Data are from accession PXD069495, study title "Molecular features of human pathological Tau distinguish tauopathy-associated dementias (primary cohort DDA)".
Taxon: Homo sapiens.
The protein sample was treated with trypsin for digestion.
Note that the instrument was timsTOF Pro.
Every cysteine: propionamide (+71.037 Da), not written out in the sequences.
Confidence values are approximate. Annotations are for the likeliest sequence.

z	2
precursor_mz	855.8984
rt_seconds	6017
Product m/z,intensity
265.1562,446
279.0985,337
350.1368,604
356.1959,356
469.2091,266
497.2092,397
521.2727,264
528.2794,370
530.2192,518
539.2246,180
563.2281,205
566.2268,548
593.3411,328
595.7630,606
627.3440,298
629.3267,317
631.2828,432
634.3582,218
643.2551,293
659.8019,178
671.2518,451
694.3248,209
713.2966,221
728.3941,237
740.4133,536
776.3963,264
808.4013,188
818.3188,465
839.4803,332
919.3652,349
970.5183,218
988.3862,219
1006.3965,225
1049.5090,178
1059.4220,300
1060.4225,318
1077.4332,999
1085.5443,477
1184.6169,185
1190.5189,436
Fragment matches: y2 265.1562, b2 279.0985, b3 350.1368, internal AGQV 356.1959, a4 469.2091, b4 497.2092, y5 521.2727, y6 634.3582, a5 643.2551, b5 671.2518, b6 818.3188, b7 919.3652, b8-18 988.3862, b8 1006.3965, b9-18 1059.4220, b9-18 isotope 1060.4225, b9 1077.4332, b10 1190.5189
Shortlist:
1) YDAFCFTSALAGQVF (prob. 0.99)
Mods: only the fixed ones; Chemical formula: C80H111N17O23S; Monoisotopic mass: 1709.7759 Da; Mass error: +3.7 ppm; Matched intensity: 50%; Bonds covered: 10 of 14; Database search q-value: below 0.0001; From protein: Hyaluronan and proteoglycan link protein 2 (HAPLN2, Q9GZV7); Location: 236-250; Specificity: one end was not made by the enzyme; Residues whose order the peaks leave open: Y1-D2, A11-Q13, V14-F15